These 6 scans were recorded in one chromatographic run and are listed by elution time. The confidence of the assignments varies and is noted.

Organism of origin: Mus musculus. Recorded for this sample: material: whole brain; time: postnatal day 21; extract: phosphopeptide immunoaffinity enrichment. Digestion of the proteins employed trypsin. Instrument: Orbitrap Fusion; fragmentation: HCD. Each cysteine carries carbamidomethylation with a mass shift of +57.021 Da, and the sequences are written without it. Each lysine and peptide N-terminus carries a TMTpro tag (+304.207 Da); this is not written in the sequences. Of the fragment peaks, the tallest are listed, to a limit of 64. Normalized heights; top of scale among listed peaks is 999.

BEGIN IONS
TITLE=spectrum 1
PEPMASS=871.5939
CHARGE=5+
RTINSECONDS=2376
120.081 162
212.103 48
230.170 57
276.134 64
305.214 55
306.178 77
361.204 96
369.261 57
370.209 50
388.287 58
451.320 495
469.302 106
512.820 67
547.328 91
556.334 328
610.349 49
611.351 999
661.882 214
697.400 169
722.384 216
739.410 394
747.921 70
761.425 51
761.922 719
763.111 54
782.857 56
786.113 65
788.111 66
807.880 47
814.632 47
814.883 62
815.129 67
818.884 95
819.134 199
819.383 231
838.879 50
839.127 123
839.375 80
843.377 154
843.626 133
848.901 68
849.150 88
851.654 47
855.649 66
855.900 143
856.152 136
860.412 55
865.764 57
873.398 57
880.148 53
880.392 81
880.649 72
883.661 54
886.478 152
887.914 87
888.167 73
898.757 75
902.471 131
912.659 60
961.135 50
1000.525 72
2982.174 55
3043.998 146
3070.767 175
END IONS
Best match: KAESSPNAEPS[+79.9663]DEGNSREHS[+79.9663]AGSCTNFQCK [0.30]; KAESSPNAEPS[+79.9663]DEGNS[+79.9663]REHSAGSCTNFQCK [0.25]; KAESSPNAEPS[+79.9663]DEGNSREHSAGS[+79.9663]CTNFQCK [0.15]; KAESSPNAEPS[+79.9663]DEGNSREHSAGSCT[+79.9663]NFQCK [0.05]
The peaks do not settle the modification site.
Peaks accounted for under the best match:
y1+	451.320
y2+	611.351
y2++	306.178
y3+	739.410
y3++	370.209
y4+	886.478
y5+	1000.525
b1++	369.261
b3++	469.302
b4++	512.820
b5++	556.334
b7++	661.882
b8++	697.400
b9++	761.922
y3-NH3+	722.384
b5-H2O++	547.328
b12-H3PO4++	902.471
internal-PN	212.103
internal-FQ	276.134
F immonium	120.081
tag ion	305.214

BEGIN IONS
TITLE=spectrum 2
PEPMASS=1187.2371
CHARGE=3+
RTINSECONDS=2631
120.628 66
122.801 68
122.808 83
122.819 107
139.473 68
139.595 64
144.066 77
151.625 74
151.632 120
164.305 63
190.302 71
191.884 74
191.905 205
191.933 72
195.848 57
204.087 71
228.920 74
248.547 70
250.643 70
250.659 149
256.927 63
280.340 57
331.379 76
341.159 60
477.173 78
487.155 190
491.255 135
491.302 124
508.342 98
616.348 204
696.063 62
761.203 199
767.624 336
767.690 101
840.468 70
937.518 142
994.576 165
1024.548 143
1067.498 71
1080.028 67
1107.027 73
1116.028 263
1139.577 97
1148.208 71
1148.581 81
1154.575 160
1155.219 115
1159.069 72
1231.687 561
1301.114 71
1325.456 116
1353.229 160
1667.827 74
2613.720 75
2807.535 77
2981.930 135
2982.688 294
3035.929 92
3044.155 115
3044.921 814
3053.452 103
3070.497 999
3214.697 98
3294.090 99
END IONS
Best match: HERPAVPGT[+79.9663]PPPDCTPQAQDSPATCGK [0.90]
Chemical formula: C135[13C]14H238N39[15N]4O51PS2
Peaks accounted for:
y2+	508.342
y5+	840.468
y6+	937.518
y7+	1024.548
y8+	1139.577
y17++	1067.498
y18++	1116.028
b6+	994.576
y18-H2O++	1107.027
b9-H3PO4+	1231.687
b9-H3PO4++	616.348
parent-H3PO4+++	1154.575

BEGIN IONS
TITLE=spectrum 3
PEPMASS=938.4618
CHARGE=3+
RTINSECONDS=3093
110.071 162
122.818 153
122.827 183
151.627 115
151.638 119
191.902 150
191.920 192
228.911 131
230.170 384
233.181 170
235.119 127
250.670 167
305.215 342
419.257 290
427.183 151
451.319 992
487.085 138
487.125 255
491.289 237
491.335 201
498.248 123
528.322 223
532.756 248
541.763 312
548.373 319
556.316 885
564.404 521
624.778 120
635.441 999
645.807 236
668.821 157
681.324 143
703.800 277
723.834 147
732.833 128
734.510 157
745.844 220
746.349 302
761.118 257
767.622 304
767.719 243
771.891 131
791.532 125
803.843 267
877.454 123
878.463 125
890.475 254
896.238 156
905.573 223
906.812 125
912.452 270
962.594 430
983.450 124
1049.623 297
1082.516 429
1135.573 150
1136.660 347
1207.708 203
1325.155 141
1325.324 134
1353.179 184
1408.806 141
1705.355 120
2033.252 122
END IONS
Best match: NHPGSDT[+79.9663]SPEAEASSGGGGVALK [0.65]; NHPGSDTS[+79.9663]PEAEASSGGGGVALK [0.25]; NHPGS[+79.9663]DTSPEAEASSGGGGVALK [0.05]
The peaks do not settle the modification site.
Peaks accounted for under the best match:
y1+	451.319
y2+	564.404
y3+	635.441
y4+	734.510
y5+	791.532
y7+	905.573
y8+	962.594
y9+	1049.623
y10+	1136.660
y11+	1207.708
b1+	419.257
b2+	556.316
b6+	912.452
b10++	703.800
b12++	803.843
b7-H3PO4++	498.248
b8-H3PO4+	1082.516
b8-H3PO4++	541.763
a2+	528.322
internal-HP	235.119
internal-PEAE	427.183
H immonium	110.071
tag ion	305.215

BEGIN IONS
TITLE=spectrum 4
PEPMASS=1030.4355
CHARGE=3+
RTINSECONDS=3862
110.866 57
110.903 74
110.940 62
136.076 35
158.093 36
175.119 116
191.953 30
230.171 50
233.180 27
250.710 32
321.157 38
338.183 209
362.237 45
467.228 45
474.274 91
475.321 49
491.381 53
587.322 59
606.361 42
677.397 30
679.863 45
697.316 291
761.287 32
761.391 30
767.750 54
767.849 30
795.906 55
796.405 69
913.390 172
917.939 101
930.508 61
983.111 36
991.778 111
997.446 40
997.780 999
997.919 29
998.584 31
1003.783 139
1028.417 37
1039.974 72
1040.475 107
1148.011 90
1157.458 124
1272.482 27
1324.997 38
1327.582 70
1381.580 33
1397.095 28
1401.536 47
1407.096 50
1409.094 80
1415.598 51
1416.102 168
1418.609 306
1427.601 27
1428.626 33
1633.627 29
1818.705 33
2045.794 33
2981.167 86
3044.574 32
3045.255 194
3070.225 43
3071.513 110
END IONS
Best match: GLMAGGRPEGQYS[+79.9663]EDEDTDTEEYR [0.99]
Chemical formula: C118[13C]7H191N32[15N]2O53PS
Peaks accounted for:
y1+	175.119
y2+	338.183
y3+	467.228
y5+	697.316
y7+	913.390
y8+	1028.417
y9+	1157.458
y10+	1272.482
y11+	1401.536
b1+	362.237
b2+	475.321
b3+	606.361
b4+	677.397
b7++	474.274
b9++	587.322
b11++	679.863
b12++	761.391
y1-NH3+	158.093
y2-NH3+	321.157
y13-H3PO4+	1633.627
y15-H3PO4+	1818.705
b7-NH3+	930.508
b13-H3PO4++	795.906
b15-H3PO4++	917.939
b17-H3PO4++	1039.974
b19-H3PO4++	1148.011
b22-H3PO4++	1327.582
parent-H3PO4+++	997.780
Y immonium	136.076
b13-H3PO4++ 13C	796.405
b17-H3PO4++ 13C	1040.475

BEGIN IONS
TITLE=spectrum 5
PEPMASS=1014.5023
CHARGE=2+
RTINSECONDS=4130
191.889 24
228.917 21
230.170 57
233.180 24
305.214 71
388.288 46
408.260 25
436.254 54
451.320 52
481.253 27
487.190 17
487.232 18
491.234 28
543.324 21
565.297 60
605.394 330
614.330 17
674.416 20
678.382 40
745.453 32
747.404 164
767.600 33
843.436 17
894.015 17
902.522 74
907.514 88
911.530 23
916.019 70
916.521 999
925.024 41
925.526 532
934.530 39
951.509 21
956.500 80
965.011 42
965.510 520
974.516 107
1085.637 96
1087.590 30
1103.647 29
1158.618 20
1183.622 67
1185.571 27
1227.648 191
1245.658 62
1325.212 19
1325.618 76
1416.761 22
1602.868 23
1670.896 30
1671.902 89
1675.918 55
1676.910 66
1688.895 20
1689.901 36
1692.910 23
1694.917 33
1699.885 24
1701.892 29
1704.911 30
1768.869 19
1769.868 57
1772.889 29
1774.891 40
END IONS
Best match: MELS[+79.9663]PSRAS[+79.9663]PGK [0.99]
Chemical formula: C68[13C]14H142N18[15N]4O30P2S
Peaks accounted for:
y1+	451.320
y3+	605.394
y5+	843.436
y8+	1183.622
b1+	436.254
b2+	565.297
b3+	678.382
b7+	1185.571
y4-H3PO4+	674.416
y5-H3PO4+	745.453
y8-H3PO4+	1085.637
y8-H3PO4++	543.324
b4-H3PO4+	747.404
b7-H3PO4+	1087.590
b8-H3PO4+	1158.618
b9-H3PO4+	1325.618
a1+	408.260
parent-H3PO4++	965.510
tag ion	305.214

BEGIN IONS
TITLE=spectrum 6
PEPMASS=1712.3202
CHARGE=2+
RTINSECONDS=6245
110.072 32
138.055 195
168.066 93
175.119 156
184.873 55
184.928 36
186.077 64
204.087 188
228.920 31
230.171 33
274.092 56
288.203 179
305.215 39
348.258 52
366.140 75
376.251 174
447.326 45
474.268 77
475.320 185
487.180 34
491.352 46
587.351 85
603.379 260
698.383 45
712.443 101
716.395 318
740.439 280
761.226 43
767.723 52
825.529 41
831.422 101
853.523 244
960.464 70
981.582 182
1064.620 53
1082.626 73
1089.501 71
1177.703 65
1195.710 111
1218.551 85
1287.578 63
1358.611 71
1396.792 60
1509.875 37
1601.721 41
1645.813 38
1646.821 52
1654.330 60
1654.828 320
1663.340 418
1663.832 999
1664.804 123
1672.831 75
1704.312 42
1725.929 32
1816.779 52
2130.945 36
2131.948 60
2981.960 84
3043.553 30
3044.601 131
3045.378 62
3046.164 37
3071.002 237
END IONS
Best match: AVQHLQTISNLSENQAS[+79.9663]EEEDELGELR [0.99]
Chemical formula: C133[13C]7H229N38[15N]2O57P
Peaks accounted for:
y1+	175.119
y2+	288.203
y4+	474.268
y5+	587.351
y6+	716.395
y7+	831.422
y8+	960.464
y9+	1089.501
y10+	1218.551
b1+	376.251
b2+	475.320
b3+	603.379
b4+	740.439
b5+	853.523
b6+	981.582
b7+	1082.626
b8+	1195.710
b10+	1396.792
b11+	1509.875
y6-H2O+	698.383
y11-H3PO4+	1287.578
y12-H3PO4+	1358.611
y16-H3PO4+	1816.779
y19-H3PO4+	2130.945
b7-H2O+	1064.620
b8-H2O+	1177.703
a1+	348.258
a2+	447.326
a4+	712.443
a5+	825.529
parent-H3PO4++	1663.340
H immonium	110.072
tag ion	305.215
parent-H3PO4++ 13C	1663.832
y19-H3PO4+ 13C	2131.948